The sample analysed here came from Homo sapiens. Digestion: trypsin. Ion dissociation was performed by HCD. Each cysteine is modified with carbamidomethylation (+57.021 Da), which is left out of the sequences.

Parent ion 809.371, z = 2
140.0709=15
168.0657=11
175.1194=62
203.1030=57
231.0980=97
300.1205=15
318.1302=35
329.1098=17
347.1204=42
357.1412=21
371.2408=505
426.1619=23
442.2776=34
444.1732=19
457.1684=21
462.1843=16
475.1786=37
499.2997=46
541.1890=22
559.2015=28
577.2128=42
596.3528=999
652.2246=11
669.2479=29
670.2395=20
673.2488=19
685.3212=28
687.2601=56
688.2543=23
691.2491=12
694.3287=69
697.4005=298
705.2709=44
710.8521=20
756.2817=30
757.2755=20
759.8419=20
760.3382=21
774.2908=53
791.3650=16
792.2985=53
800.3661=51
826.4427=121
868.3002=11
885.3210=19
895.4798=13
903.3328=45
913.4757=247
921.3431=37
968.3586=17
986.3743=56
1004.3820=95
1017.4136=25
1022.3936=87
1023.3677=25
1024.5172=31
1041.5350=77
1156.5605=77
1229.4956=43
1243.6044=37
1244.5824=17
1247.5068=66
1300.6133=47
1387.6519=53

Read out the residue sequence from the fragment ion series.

The precursor m/z of 809.371 at charge 2+ translates to a neutral mass of 1616.727 Da.

y series | from C-terminus | start H2O + H+ (19.018):
y1 175.1194: +156.1016 = R
y3 371.2408: +196.1214 = a gap (could be P + V, in either order)
y4 442.2776: +71.0368 = A
y5 499.2997: +57.0221 = G
y6 596.3528: +97.0531 = P
y7 697.4005: +101.0477 = T
y8 826.4427: +129.0422 = E
y9 913.4757: +87.0330 = S
y10 1041.5350: +128.0593 = Q
y11 1156.5605: +115.0255 = D
y12 1243.6044: +87.0439 = S
y13 1300.6133: +57.0089 = G
y14 1387.6519: +87.0386 = S
The last y ion falls 230.08 short of MH+, which corresponds to a gap (could be E + T, in either order)

b series | from N-terminus | start H+ (1.007):
b2 231.0980: +230.0907 = a gap (could be E + T, or M + V, in either order)
b3 318.1302: +87.0322 = S
b5 462.1843: +144.0541 = a gap (could be G + S, in either order)
b6 577.2128: +115.0285 = D
b7 705.2709: +128.0581 = Q
b8 792.2985: +87.0276 = S
b9 921.3431: +129.0446 = E
b10 1022.3936: +101.0505 = T
b 1247.5068: +225.1132 = a gap (could be P + Q, in either order)
MH+ minus water minus the last b ion: 352.22 = a gap that this step does not resolve

Combined: (230.0907 Da)SGSDQSETPGA(196.1214 Da)R. These steps give only the mass of each gap.

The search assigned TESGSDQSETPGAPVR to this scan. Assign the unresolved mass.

The gap of 230.0907 is TE, calculated 230.090.
The gap of 196.1214 is PV, calculated 196.121.
Total: 1616.728 Da calculated, 1616.727 Da from the precursor.

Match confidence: confident
Identified fragments:
596.35  y6
371.24  y3
697.40  y7
913.48  y9
826.44  y8
231.10  b2
1004.38  b10-H2O
1022.39  b10
1041.54  y10
1156.56  y11
694.33  y14^2
1247.51  b13
175.12  y1
203.10  a2
687.26  b7-H2O
792.30  b8
774.29  b8-H2O
1387.65  y14
800.37  parent-H2O^2
1300.61  y13
499.30  y5
903.33  b9-H2O
705.27  b7
1229.50  b13-H2O
577.21  b6
347.12  int. SGSD
1243.60  y12
921.34  b9
318.13  b3
442.28  y4
1024.52  y10-NH3
559.20  b6-H2O
685.32  y14-H2O^2
357.14  b4-H2O
444.17  b5-H2O
462.18  b5
300.12  b3-H2O